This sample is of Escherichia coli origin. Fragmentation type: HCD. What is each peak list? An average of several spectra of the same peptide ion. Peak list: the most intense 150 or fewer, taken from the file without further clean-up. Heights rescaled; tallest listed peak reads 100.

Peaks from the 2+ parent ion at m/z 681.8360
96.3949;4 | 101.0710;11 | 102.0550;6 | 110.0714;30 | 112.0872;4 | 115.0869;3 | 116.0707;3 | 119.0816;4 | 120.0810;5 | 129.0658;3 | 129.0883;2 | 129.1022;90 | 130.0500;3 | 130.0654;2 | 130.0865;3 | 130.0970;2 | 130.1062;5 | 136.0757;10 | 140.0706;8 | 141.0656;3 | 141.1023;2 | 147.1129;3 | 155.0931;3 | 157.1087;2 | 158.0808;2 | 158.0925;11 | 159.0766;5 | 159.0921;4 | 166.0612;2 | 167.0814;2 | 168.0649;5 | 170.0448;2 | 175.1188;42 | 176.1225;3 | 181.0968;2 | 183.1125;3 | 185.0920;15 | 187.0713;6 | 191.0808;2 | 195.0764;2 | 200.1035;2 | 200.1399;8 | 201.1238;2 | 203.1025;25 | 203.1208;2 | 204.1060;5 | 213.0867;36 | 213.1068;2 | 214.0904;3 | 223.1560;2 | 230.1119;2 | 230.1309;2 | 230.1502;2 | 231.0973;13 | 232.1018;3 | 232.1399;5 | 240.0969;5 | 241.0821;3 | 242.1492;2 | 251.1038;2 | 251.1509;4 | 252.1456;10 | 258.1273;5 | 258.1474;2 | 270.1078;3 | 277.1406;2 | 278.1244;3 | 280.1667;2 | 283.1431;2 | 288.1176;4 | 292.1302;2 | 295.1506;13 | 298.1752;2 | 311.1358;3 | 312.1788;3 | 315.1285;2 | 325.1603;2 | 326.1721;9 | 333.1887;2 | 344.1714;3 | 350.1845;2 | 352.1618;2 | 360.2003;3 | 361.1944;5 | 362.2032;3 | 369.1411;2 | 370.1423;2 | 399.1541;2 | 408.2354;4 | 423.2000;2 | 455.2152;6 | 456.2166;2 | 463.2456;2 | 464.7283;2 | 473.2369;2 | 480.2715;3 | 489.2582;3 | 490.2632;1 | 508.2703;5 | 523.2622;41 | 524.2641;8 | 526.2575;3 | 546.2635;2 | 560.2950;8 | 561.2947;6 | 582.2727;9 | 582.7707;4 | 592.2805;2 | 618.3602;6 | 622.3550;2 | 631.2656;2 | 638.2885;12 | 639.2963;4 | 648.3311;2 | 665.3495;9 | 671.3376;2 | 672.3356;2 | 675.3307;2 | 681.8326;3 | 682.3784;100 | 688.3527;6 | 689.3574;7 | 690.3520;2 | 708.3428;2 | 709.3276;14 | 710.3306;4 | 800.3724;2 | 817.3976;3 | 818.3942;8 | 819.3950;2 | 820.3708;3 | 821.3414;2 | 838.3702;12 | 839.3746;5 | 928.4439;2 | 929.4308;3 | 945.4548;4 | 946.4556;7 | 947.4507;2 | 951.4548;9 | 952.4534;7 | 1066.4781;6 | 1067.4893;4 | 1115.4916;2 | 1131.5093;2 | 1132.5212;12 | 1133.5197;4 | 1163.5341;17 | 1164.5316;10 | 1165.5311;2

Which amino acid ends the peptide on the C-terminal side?
It is arginine (R).

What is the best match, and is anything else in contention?
AKPDIEAN[+0.9840]YQGR - almost certain

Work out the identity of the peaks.
immonium Q (101.0710), immonium E (102.0550), immonium R-NH3 (112.0872), immonium Y (136.0757), y1-H2O (157.1087), y1-NH3 (158.0925), y1 (175.1188), y1 iso1 (176.1225), b2-NH3 (183.1125), b2 (200.1399), y2 (232.1399), b3-NH3 (280.1667), int PDI (326.1721), y3 (360.2003), int PDIE (455.2152), int PDIE iso1 (456.2166), b5-NH3 (508.2703), y4 (523.2622), y4 iso1 (524.2641), int PDIEA (526.2575), y10++ (582.2727), y10++ iso1 (582.7707), y5 (638.2885), y5 iso1 (639.2963), parent++ (681.8326), y6 (709.3276), y6 iso1 (710.3306), y7-NH3 (821.3414), y7 (838.3702), y7 iso1 (839.3746), y8 (951.4548), y8 iso1 (952.4534), y9 (1066.4781), y9 iso1 (1067.4893), y10 (1163.5341), y10 iso1 (1164.5316), y10 iso2 (1165.5311)

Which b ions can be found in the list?
b2.